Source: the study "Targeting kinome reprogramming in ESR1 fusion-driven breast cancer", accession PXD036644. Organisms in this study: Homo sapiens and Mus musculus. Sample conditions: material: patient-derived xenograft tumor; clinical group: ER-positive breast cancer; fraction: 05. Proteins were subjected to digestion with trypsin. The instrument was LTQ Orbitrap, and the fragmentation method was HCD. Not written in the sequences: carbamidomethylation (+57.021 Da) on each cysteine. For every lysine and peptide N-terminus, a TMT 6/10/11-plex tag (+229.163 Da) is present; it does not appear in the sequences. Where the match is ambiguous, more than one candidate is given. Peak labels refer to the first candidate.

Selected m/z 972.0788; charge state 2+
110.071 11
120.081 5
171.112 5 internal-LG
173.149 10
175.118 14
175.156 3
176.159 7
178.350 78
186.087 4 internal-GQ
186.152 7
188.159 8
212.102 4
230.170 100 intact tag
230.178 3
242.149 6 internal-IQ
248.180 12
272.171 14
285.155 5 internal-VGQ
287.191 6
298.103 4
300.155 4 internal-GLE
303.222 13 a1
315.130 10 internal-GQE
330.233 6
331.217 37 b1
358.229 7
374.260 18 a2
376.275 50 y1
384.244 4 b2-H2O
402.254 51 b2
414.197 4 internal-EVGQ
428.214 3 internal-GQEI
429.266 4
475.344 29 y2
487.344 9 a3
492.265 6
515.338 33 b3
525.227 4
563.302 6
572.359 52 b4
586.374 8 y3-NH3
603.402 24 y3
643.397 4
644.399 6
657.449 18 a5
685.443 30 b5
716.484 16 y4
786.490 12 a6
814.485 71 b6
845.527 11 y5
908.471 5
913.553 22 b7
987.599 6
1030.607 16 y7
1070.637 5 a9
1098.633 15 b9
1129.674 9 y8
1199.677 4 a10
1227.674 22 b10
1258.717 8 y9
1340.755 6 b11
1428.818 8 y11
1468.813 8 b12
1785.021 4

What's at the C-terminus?
Lysine (K).

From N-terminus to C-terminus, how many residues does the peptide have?
Residues: 14.

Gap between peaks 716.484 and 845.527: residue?
It works out to 129.043, which fits glutamate (E) (residue mass 129.043).

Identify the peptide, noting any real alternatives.
1. TALGLEVGQEIQVK, probability 0.99